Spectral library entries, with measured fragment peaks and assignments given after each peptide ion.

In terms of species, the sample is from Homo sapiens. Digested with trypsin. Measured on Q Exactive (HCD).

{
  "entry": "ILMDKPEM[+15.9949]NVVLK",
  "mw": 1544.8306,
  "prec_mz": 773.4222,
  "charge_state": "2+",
  "mass": [104.053, 110.071, 120.081, 129.102, 130.086, 136.075, 147.113, 175.119, 199.180, 226.119, 227.175, 242.185, 244.129, 260.196, 303.870, 303.889, 313.193, 357.158, 358.215, 359.265, 360.158, 375.169, 473.241, 488.252, 537.305, 544.757, 580.295, 587.248, 594.289, 599.855, 600.357, 601.337, 628.337, 660.336, 684.879, 686.317, 716.879, 741.423, 751.437, 755.378, 877.421, 878.425, 881.507, 927.489, 933.414, 945.506, 977.488, 1009.598, 1024.501, 1025.496, 1060.490, 1069.526, 1073.595, 1078.534, 1088.508, 1124.622, 1139.530, 1140.537, 1173.557, 1187.574, 1188.626, 1255.666, 1286.642, 1319.661],
  "abundance": [73, 50, 255, 913, 154, 37, 356, 49, 737, 209, 881, 100, 291, 380, 50, 46, 50, 55, 39, 118, 87, 143, 164, 43, 167, 98, 140, 110, 86, 409, 477, 106, 136, 311, 116, 124, 185, 362, 125, 54, 90, 155, 695, 37, 85, 999, 43, 130, 47, 53, 40, 54, 120, 45, 103, 92, 52, 95, 53, 128, 186, 189, 117, 233],
  "annotation": ["imm. M", "", "", "y1-18", "y1-17", "", "y1", "", "a2", "", "b2", "y2-18", "internal-DK", "y2", "", "", "", "", "b3", "y3", "internal-LMD", "internal-MDK", "b4", "internal-LMDK", "y9(2+)", "b9(2+)", "", "internal-PEM[+15.9949]NV", "b10(2+)", "", "", "b5", "y11-64(2+)", "y11(2+)", "y12-64(2+)", "internal-PEM[+15.9949]NVV", "y12(2+)", "p-64(2+)", "", "", "", "", "y8-64", "y8-18", "", "y8", "", "y9-64", "", "", "", "", "y9", "", "b9", "y10-64", "", "", "", "b10", "y10", "y11-64", "b11", "y11"]
}
Match probability: 99%

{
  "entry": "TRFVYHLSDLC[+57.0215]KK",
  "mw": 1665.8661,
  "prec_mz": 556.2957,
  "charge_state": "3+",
  "mass": [102.055, 110.067, 110.071, 120.081, 129.102, 130.086, 133.043, 136.076, 147.113, 157.133, 166.061, 173.092, 173.128, 175.119, 183.055, 185.128, 186.124, 197.128, 201.123, 209.167, 223.155, 234.123, 251.150, 268.130, 271.122, 275.207, 279.097, 288.203, 289.132, 296.123, 341.217, 366.701, 388.230, 388.713, 402.711, 435.236, 445.255, 447.270, 459.252, 486.769, 499.748, 502.769, 504.292, 523.789, 548.320, 550.625, 560.233, 560.282, 588.345, 604.820, 639.357, 663.346, 667.356, 686.350, 696.837, 748.345, 750.380, 769.889, 804.413, 861.432, 863.463, 925.512, 972.522, 1119.556],
  "abundance": [121, 38, 995, 244, 999, 241, 116, 260, 334, 78, 81, 38, 39, 133, 45, 75, 90, 77, 84, 65, 78, 43, 277, 38, 38, 94, 45, 296, 140, 40, 42, 41, 41, 298, 330, 94, 41, 38, 75, 44, 47, 77, 144, 41, 111, 101, 39, 378, 92, 43, 138, 83, 821, 39, 38, 94, 468, 38, 272, 171, 294, 162, 47, 44],
  "annotation": ["", "", "imm. H", "imm. F", "y1-18", "y1-17", "imm. C(cam)", "imm. Y", "y1", "", "", "", "internal-LS-28", "", "", "", "", "", "internal-LS", "", "internal-HL-28", "", "internal-HL", "", "", "y2", "", "", "internal-C[+57.0215]K", "", "", "", "", "", "b6(2+)", "y3", "", "", "b7(2+)", "", "", "b8(2+)", "b4", "", "y4", "p-17(3+)", "", "b9(2+)", "", "", "a5", "y5", "b5", "", "b11(2+)", "", "y6", "", "b6", "", "y7", "", "", "b9"]
}
Match probability: 99%